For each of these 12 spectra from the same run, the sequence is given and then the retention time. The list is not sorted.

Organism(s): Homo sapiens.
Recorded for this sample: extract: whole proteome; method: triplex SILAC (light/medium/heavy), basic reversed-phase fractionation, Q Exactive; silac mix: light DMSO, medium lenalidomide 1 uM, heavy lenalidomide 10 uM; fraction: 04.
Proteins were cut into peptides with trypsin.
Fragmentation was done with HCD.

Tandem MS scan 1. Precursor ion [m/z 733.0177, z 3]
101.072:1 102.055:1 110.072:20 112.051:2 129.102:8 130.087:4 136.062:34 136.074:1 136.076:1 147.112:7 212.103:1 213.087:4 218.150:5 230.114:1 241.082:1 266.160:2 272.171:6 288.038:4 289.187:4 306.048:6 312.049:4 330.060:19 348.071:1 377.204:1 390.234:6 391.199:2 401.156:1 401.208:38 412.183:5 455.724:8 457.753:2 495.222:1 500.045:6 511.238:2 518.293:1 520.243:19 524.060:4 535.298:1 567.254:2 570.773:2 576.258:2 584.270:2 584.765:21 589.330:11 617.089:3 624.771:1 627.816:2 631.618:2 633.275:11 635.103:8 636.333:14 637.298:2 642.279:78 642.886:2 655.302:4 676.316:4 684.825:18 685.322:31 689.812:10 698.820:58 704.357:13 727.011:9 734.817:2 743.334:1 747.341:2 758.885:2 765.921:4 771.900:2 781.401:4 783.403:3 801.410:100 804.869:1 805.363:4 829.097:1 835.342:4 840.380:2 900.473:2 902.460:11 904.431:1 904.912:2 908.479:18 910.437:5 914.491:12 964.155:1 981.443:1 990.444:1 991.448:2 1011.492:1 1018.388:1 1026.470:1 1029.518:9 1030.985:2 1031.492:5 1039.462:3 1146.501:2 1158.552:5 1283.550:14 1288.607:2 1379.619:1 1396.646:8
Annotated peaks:
mz,ion
801.410,y8
642.279,b10++
698.820,b11++
401.208,y8++
584.765,b9++
110.072,imm. H
520.243,b8++
1283.550,b10
704.357,y7
914.491,y9
633.275,b10-H2O++
589.330,y6
689.812,b11-H2O++
1029.518,y10
727.011,prec-H2O+++
1396.646,b11
129.102,y1-H2O
455.724,b7++
147.112,y1
390.234,y4
218.150,y2
412.183,int(PDAQ)
1158.552,y11
910.437,b7
289.187,y3
130.087,y1-NH3
781.401,b6
213.087,int(PD)
783.403,y8-H2O
391.199,b6++
266.160,b2
511.238,b8-H2O++
747.341,b12++
584.270,int(PDAQTA)
457.753,y9++
840.380,b14++
518.293,y5
101.072,imm. Q
230.114,int(QT)
990.444,b17++
102.055,imm. E
1379.619,b11-NH3
981.443,b17-H2O++
212.103,int(QT-H2O)
Candidates:
* HKRTEEEEEDLPDAQTAAK [very high]
Elution time: 22.0 minutes

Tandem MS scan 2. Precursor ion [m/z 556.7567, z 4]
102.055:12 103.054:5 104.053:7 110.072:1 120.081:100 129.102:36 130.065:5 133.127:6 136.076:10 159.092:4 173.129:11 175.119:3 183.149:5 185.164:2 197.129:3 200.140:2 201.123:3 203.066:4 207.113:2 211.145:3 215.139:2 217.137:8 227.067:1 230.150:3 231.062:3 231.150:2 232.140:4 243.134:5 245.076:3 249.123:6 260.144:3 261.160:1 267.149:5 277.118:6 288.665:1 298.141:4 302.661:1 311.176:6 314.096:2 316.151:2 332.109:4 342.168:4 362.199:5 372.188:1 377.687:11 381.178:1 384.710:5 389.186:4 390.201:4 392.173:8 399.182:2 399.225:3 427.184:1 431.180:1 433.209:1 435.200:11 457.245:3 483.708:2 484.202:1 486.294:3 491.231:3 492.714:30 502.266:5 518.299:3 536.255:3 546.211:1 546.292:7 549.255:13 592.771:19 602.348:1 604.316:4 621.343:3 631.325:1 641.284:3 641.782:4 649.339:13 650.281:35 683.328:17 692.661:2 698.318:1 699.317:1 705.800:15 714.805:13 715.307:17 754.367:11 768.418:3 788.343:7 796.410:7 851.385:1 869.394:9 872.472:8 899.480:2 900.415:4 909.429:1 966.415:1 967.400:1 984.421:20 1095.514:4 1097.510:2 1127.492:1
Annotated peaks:
mz,ion
120.081,imm. F
650.281,y11++
492.714,y8++
984.421,y8
592.771,y10++
683.328,y5
715.307,y12++ 13C
705.800,y12-H2O++
714.805,y12++
649.339,b5
549.255,y9++
102.055,imm. E
754.367,y6
377.687,y6++
173.129,int(SI-CO)
435.200,y7++
136.076,imm. Y
869.394,y7
392.173,y3
104.053,imm. M
788.343,y13++
796.410,b6
277.118,int(FE)
249.123,int(FE-CO)
502.266,b4
243.134,int(EL)
232.140,y2
389.186,b3
342.168,y5++
203.066,int(DS)
390.201,int(ELF)
641.782,y11-H2O++ 13C
298.141,int(DSI-H2O)
332.109,int(EDS)
621.343,a5
201.123,int(SI)
245.076,int(ED)
260.144,b2
231.062,int(DD)
518.299,int(KELF)
641.284,y11-H2O++
175.119,y1
314.096,int(EDS-H2O)
215.139,int(EL-CO)
200.140,int(AK)
1097.510,y9
316.151,int(DSI)
483.708,y8-H2O++
967.400,y8-NH3
227.067,int(ED-H2O)
484.202,y8-NH3++
431.180,int(DSID)
261.160,int(LF)
966.415,y8-H2O
631.325,b5-H2O
851.385,y7-H2O
698.318,y17+++
Candidates:
* MKELFFEDSIDDAKYC[Carbamidomethyl]GR [very high]
Elution time: 59.6 minutes

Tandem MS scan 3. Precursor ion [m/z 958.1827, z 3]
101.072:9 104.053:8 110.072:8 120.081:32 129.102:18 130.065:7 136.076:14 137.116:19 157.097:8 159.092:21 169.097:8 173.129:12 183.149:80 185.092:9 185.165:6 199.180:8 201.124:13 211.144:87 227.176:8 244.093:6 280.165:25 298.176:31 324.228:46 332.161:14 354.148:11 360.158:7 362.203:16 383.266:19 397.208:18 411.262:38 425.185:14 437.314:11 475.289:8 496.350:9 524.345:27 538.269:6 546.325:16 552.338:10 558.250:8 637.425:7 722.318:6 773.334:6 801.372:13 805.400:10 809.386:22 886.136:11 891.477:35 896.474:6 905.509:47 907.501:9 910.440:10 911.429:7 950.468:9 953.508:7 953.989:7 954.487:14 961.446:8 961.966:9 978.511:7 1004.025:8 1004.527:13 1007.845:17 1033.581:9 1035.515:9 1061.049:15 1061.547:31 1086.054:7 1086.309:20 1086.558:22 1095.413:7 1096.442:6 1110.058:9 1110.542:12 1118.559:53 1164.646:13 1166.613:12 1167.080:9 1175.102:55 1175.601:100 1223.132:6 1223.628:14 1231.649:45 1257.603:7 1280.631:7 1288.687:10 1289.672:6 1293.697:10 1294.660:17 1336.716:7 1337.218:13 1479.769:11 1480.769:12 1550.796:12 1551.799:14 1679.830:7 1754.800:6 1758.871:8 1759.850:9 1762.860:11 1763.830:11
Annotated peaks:
mz,ion
1175.601,y20++ 13C
1175.102,y20++
1118.559,y19++
905.509,y8
324.228,int(PII)
1231.649,y21++
411.262,b4
891.477,y23+++
1061.547,y18++ 13C
298.176,b3
524.345,b5
280.165,b3-H2O
159.092,imm. W
383.266,a4
129.102,y1-H2O
362.203,y3
546.325,y5
1061.049,y18++
1223.628,y21-NH3++ 13C
1551.799,y13 13C
136.076,imm. Y
1004.527,y17++ 13C
1337.218,y23++ 13C
201.124,b2
1164.646,y10
173.129,a2
1480.769,y12 13C
1550.796,y13
1479.769,y12
437.314,int(PIII)
552.338,int(PIIID)
1293.697,y11
1110.058,y19-NH3++
101.072,imm. Q
496.350,a5
475.289,y4
1004.025,y17++
104.053,imm. M
953.508,y16++
1336.716,y23++
637.425,b6
896.474,y15++
1223.132,y21-NH3++
Candidates:
* ISPIIIDNTNLQAWEMKPYVALSQK [very high]
Elution time: 89.6 minutes

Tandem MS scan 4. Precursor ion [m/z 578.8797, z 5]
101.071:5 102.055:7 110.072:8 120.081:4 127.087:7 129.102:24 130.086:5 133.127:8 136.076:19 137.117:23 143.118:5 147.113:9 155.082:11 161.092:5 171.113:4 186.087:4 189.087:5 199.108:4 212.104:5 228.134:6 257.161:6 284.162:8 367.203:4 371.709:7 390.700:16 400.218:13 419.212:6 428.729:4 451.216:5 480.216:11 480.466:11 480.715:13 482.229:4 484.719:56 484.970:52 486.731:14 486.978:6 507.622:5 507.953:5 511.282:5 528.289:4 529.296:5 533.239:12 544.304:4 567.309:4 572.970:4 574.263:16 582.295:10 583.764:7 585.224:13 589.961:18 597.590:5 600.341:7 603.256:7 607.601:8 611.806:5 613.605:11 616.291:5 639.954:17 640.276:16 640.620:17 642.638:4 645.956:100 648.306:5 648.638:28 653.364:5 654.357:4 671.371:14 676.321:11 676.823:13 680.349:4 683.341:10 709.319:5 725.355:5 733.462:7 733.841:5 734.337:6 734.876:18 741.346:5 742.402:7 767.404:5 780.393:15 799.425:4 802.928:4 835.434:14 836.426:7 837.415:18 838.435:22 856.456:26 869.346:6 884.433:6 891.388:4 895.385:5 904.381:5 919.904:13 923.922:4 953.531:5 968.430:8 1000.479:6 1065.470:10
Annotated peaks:
mz,ion
645.956,y18+++
484.719,y7++
856.456,b10
129.102,y1-H2O
838.435,b10-H2O
671.371,b7
919.904,y17++
676.823,y11++ 13C
533.239,y8++
613.605,y17+++
676.321,y11++
1065.470,y8
147.113,y1
284.162,b3-H2O
110.072,imm. H
600.341,b6
742.402,b8
583.764,y9++
869.346,y6
734.337,y12++ 13C
529.296,b5
101.071,imm. Q
212.104,int(PGG)
653.364,b7-H2O
189.087,b2
709.319,y5
161.092,a2
733.841,y12++
451.216,y11+++
130.086,y1-NH3
511.282,b5-H2O
891.388,y16++
186.087,int(AGG)
799.425,b9
Candidates:
* TSIVQAAAGGVPGGGSNN[Deamidated]GKTPVC[Carbamidomethyl]HQC[Carbamidomethyl]HK [high]
Elution time: 34.8 minutes

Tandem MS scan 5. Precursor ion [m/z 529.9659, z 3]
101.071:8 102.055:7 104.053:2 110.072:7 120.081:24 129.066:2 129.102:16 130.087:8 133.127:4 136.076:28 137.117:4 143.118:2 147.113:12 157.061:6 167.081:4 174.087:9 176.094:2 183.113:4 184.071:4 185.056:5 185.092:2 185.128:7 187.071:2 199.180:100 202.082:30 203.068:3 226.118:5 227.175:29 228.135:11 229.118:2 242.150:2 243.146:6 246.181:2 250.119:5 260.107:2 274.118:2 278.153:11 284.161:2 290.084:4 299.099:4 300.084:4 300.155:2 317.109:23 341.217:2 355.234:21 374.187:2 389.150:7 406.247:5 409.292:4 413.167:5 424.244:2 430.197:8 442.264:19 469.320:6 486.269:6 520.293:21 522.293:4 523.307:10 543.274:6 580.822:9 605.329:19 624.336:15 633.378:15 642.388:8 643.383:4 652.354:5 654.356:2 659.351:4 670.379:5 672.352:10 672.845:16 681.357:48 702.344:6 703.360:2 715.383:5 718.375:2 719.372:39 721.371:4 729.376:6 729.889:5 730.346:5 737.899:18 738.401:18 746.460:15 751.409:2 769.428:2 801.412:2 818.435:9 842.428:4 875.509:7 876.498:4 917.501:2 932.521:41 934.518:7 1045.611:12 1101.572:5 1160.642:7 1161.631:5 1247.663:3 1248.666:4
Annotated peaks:
mz,ion
199.180,a2
681.357,y12++
932.521,y8
202.082,int(NS)
227.175,b2
317.109,int(NSD)
520.293,y4
738.401,y13++ 13C
737.899,y13++
672.845,y12-NH3++
129.102,y1-H2O
624.336,y11++
746.460,y6
633.378,y5
147.113,y1
1045.611,y9
228.135,int(LN)
278.153,y2
672.352,y12-H2O++
523.307,y9++
174.087,int(NS-CO)
580.822,y10++
130.087,y1-NH3
875.509,y7
1160.642,y10
102.055,imm. E
243.146,int(NK)
543.274,b5
729.376,y13-NH3++
185.056,int(SD-H2O)
406.247,y3
299.099,int(NSD-H2O)
1248.666,y11 13C
184.071,int(NS-H2O)
842.428,b8
1247.663,y11
203.068,int(SD)
341.217,b3
374.187,int(NKM)
187.071,int(GE)
300.155,int(LGE)
104.053,imm. M
229.118,int(DL)
Candidates:
* LLNSDLGELINKMK [very high]
Elution time: 75.6 minutes

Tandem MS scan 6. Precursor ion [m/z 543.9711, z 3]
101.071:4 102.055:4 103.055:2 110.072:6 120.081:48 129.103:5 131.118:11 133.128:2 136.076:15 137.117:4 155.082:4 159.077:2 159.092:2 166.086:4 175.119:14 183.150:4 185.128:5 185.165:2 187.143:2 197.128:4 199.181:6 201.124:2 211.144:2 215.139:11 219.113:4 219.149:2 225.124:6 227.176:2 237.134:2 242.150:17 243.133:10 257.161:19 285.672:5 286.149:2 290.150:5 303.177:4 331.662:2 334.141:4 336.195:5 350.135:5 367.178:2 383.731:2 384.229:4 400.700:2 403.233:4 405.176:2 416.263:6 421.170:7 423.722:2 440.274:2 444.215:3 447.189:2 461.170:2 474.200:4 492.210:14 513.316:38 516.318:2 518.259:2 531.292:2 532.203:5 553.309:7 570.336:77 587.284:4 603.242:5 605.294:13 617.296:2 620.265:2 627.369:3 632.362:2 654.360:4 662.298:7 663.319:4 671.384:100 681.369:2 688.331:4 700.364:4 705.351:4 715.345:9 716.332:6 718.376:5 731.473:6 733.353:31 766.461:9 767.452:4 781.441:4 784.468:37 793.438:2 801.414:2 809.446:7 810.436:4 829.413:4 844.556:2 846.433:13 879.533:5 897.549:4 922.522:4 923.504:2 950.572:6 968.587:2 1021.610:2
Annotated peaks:
mz,ion
671.384,y6
570.336,y5
120.081,imm. F
513.316,y4
784.468,y7
733.353,b7
257.161,y4++
242.150,b2
175.119,y1
846.433,b8
215.139,int(LT)
715.345,b7-H2O
766.461,y7-H2O
553.309,y5-NH3
421.170,int(SDFA)
199.181,int(LL-CO)
716.332,b7-NH3
225.124,b2-NH3
950.572,y9-H2O
416.263,y3
290.150,int(FAA)
185.128,int(AL)
350.135,int(SDF)
879.533,y8-H2O
285.672,y5++
336.195,y6++
303.177,y2
403.233,int(FAAL)
183.150,int(PL-CO)
829.413,b8-NH3
897.549,y8
101.071,imm. Q
384.229,y7-NH3++
197.128,int(LT-H2O)
155.082,int(GP)
219.113,int(FA)
654.360,y6-NH3
334.141,int(DFA)
405.176,int(DFAA)
968.587,y9
286.149,y2-NH3
159.077,int(TG)
227.176,int(LL)
1021.610,y10-H2O
187.143,int(LT-CO)
440.274,y8-H2O++
211.144,int(PL)
383.731,y7-H2O++
Candidates:
* LQSDFAALLTGPLQR [very high]
Elution time: 87.1 minutes

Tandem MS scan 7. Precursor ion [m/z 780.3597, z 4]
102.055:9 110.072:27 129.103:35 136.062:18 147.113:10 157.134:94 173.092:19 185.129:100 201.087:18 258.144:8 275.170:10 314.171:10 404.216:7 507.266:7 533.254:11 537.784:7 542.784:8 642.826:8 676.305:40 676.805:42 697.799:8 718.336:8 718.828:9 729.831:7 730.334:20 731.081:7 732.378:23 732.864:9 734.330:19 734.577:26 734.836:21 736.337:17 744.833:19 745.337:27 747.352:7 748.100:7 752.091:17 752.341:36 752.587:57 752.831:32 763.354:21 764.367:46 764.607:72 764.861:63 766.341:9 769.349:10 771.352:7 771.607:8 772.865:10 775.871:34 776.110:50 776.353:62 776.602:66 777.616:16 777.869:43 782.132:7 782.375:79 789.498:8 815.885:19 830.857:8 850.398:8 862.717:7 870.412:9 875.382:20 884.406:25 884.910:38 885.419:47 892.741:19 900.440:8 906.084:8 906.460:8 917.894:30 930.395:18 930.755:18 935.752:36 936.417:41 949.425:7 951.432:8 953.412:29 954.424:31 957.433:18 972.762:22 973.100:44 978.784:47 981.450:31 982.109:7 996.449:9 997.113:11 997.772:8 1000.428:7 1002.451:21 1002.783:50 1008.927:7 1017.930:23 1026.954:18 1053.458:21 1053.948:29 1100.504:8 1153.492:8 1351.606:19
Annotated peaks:
mz,ion
185.129,b2
157.134,a2
752.587,y27++++ 13C2
776.110,prec-NH3++++
1002.783,y27+++ 13C
885.419,b8
978.784,y26+++
676.805,y11++ 13C
676.305,y11++
884.910,b17++ 13C
935.752,y25+++
752.341,y27++++ 13C
129.103,y1-H2O
775.871,prec-H2O++++
917.894,y16++
953.412,y17++
745.337,y20+++
110.072,imm. H
734.577,y26++++ 13C
884.406,b17++
1017.930,y18++
1002.451,y27+++
1053.458,y19++
815.885,b16++
744.833,y12++
734.330,y26++++
892.741,y24+++
1351.606,y11
736.337,y12-NH3++
752.091,y27++++
533.254,y4
275.170,y2
147.113,y1
314.171,b3
102.055,imm. E
830.857,y14++
642.826,b12++
1153.492,y9
258.144,y2-NH3
542.784,b10++
862.717,b24+++
404.216,y3
1008.927,y18-H2O++
507.266,b9++
Candidates:
* LAEEENKAKAEASSGDHPTDTEM[Oxidation]KEEQK [very high]
Elution time: 19.9 minutes

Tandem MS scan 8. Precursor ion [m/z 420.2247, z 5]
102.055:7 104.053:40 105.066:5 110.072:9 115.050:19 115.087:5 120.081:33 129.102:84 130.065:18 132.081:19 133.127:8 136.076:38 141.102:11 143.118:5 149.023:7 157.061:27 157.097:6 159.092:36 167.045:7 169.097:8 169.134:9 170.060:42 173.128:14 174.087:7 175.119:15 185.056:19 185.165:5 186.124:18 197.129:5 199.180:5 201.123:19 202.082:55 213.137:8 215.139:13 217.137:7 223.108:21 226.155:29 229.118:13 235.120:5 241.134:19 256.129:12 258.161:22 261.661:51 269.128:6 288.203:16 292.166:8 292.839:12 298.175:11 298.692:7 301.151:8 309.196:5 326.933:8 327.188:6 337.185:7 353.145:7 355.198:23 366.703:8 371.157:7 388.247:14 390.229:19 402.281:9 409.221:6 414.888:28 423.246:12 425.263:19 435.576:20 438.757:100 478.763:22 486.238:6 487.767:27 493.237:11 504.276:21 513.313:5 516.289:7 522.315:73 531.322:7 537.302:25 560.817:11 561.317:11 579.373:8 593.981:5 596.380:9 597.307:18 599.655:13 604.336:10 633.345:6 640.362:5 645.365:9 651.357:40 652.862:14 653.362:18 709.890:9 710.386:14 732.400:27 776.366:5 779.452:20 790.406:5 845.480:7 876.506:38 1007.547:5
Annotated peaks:
mz,ion
438.757,y7++
522.315,y4
202.082,b2
261.661,y4++
651.357,y5
104.053,imm. M
136.076,imm. Y
876.506,y7
226.155,int(PK)
355.198,int(PKE)
504.276,y8++
435.576,y11+++
779.452,y6
185.056,b2-NH3
201.123,int(SL)
390.229,y6++
425.263,y3
653.362,y11++ 13C
288.203,y2
175.119,y1
652.862,y11++
710.386,y12++ 13C
173.128,int(SL-CO)
599.655,y15+++
292.839,y7+++
561.317,y9++ 13C
560.817,y9++
298.175,int(PSL)
493.237,int(SYKN)
604.336,y10++
709.890,y12++
110.072,imm. H
213.137,y3++
292.166,int(YK)
301.151,b3
174.087,a2
516.289,y13+++
371.157,b4-NH3
102.055,imm. E
337.185,int(PKE-H2O)
633.345,y5-H2O
486.238,int(MPKE)
235.120,int(PH)
1007.547,y8
Candidates:
* SNVSYKNPSLMPKEPHIR [very high]
Looks chimeric with: WVEISNEVRK, charge 3, m/z 420.56; its peaks: y3 402.281, y4 531.322, y5 645.365, y6 732.400, y7 845.480
Elution time: 37.7 minutes

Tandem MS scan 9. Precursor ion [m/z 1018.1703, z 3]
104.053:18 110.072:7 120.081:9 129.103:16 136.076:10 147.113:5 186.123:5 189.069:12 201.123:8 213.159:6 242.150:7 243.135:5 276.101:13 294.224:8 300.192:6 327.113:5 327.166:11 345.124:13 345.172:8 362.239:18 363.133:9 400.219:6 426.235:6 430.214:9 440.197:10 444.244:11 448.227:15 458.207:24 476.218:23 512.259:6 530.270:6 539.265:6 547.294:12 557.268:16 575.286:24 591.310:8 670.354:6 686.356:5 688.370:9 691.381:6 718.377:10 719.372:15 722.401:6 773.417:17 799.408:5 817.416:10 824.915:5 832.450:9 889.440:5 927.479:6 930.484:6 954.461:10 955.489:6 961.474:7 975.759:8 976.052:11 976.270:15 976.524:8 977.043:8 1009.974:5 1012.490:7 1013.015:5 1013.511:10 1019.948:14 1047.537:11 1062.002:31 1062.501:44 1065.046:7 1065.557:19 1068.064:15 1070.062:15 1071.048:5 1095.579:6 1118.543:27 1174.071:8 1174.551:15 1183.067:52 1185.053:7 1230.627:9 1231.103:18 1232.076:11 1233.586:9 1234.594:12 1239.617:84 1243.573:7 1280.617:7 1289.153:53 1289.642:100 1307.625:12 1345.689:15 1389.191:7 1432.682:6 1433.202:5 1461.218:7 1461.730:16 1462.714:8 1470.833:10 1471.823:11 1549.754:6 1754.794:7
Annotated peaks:
mz,ion
1239.617,y21++
1289.153,y22++
1183.067,y20++
1062.501,y18++ 13C
1062.002,y18++
1118.543,y19++
458.207,b5-H2O
575.286,b6
476.218,b5
362.239,y3
104.053,imm. M
1231.103,y21-NH3++
557.268,b6-H2O
129.103,y1-H2O
1461.730,y26++ 13C
1345.689,y23++
1174.551,y20-NH3++
719.372,y6
276.101,b3
345.124,b4-H2O
189.069,b2
547.294,a6
1307.625,y11
1047.537,y9
817.416,b8
688.370,b7
832.450,y7
363.133,b4
1174.071,y20-H2O++
591.310,y5
201.123,int(SL)
242.150,int(QL)
1461.218,y26++
1280.617,y22-NH3++
1012.490,prec-NH3+++
1389.191,y24++
300.192,int(SLV)
1549.754,y13
670.354,b7-H2O
213.159,int(LV)
930.484,b9
889.440,y15++
824.915,y14++
1009.974,y17-NH3++
799.408,b8-H2O
243.135,int(IE)
147.113,y1
Candidates:
* MGSSLVIEISEEEVNKMESQLQNDSKK [very high]
Elution time: 88.9 minutes

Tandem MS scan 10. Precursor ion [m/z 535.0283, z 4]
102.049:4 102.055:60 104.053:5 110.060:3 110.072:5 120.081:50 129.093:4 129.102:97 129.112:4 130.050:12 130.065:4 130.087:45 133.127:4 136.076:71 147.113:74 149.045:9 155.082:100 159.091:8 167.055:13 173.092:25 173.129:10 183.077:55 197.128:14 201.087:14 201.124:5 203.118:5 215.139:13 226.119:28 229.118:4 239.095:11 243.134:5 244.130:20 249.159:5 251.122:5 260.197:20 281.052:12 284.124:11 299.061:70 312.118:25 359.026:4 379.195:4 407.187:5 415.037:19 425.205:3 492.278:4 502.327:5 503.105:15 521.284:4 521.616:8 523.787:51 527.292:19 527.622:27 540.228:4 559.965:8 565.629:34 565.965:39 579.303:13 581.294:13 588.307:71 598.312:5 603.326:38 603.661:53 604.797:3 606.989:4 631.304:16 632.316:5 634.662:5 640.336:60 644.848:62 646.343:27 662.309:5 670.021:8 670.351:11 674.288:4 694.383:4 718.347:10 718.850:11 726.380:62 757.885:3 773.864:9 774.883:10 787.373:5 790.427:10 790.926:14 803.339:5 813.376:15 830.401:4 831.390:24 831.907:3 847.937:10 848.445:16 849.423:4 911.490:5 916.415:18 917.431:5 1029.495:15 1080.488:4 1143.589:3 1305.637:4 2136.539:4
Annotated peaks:
mz,ion
129.102,y1-H2O
147.113,y1
136.076,imm. Y
588.307,y9++
726.380,y11++
644.848,y10++
102.055,a1
183.077,b2-H2O
603.661,y14+++ 13C
523.787,y8++
130.087,y1-NH3
565.965,y13+++ 13C
603.326,y14+++
565.629,y13+++
527.622,y12+++ 13C
646.343,y15+++
312.118,b3-H2O
173.092,a2
831.390,b7-H2O
244.130,int(DK)
260.197,y2
527.292,y12+++
848.445,y13++ 13C
201.087,b2
790.926,y12++ 13C
579.303,y9-H2O++
215.139,int(EL-CO)
670.351,y16+++ 13C
790.427,y12++
847.937,y13++
670.021,y16+++
201.124,int(LD-CO)
243.134,int(EL)
502.327,y4
229.118,int(LD)
540.228,b5-H2O
129.112,imm. R
425.205,b7++
Candidates:
* EAELDKYLEC[Carbamidomethyl]RVEEIIK [very high]
Elution time: 80.6 minutes

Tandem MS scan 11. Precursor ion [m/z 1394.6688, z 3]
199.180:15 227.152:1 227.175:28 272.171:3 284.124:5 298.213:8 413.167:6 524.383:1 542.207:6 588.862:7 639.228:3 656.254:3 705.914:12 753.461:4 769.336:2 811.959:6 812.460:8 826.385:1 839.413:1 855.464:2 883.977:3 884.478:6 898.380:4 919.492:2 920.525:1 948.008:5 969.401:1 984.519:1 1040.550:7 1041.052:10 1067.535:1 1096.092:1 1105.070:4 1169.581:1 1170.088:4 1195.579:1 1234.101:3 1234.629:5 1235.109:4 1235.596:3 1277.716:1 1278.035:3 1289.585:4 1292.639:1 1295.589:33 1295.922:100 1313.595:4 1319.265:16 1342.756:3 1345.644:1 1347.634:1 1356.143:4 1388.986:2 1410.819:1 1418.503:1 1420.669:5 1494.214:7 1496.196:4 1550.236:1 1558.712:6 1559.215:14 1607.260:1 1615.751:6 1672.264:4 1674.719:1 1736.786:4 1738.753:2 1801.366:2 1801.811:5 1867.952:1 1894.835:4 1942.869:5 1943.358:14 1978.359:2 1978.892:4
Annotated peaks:
mz,ion
1295.922,y37+++ 13C
1295.589,y37+++
227.175,b2
1319.265,y38+++
199.180,a2
1943.358,y37++ 13C
1559.215,y30++ 13C
705.914,y13++
1041.052,y22++ 13C
298.213,b3
812.460,y15++ 13C
588.862,y11++
1494.214,y29++
1040.550,y22++
811.959,y15++
884.478,y17++ 13C
1558.712,y30++
542.207,int(PGEEE)
413.167,int(PGEE)
948.008,y19++
284.124,int(PGE)
1942.869,y37++
1420.669,y28++
1356.143,y27++
1672.264,y32++
1736.786,y33++
753.461,y7
1105.070,y23++
883.977,y17++
656.254,int(PGEEEN)
1234.101,y25++
272.171,y2
919.492,y18++
855.464,y16++
1388.986,prec-NH3+++
1410.819,y13
1169.581,y24++
1347.634,y27-NH3++
839.413,b8
1195.579,b11
Candidates:
* ILAPGEEENLEFEEDEEEGGAGAGSPDSFPARVPGTLLPR [very high]
Elution time: 82.0 minutes

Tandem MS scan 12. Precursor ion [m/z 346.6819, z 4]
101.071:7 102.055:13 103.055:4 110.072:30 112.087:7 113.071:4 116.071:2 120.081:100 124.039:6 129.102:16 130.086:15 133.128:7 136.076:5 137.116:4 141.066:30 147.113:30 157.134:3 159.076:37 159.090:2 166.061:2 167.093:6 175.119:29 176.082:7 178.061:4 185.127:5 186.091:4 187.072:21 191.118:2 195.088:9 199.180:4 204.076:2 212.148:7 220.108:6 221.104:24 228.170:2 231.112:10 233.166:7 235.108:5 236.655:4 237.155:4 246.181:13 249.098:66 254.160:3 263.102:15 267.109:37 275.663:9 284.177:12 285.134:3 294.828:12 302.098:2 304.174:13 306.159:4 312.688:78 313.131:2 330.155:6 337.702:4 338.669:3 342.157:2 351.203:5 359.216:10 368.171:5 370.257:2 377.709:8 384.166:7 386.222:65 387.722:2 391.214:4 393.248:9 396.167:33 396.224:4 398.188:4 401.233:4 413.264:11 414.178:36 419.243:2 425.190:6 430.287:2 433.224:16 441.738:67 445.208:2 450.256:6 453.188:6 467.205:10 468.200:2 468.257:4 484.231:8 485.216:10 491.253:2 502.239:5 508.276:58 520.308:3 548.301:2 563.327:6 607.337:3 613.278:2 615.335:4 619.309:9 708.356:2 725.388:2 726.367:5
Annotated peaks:
mz,ion
120.081,imm. F
312.688,y5++
441.738,y7-NH3++
249.098,b2-H2O
386.222,y6++
267.109,b2
414.178,b3
396.167,b3-H2O
110.072,imm. H
175.119,y1
102.055,a1
304.174,y5-NH3++
284.177,y4++
413.264,y3-NH3
485.216,b4
467.205,b4-H2O
195.088,int(GH)
275.663,y4-NH3++
484.231,int(HFAQ)
377.709,y6-NH3++
101.071,imm. Q
112.087,imm. R-NH3
450.256,y7++
167.093,int(GH-CO)
607.337,y5-NH3
285.134,int(HF)
342.157,int(FGH)
430.287,y3
613.278,b5
Candidates:
* EHFAQFGHVRR [very high]
Elution time: 21.5 minutes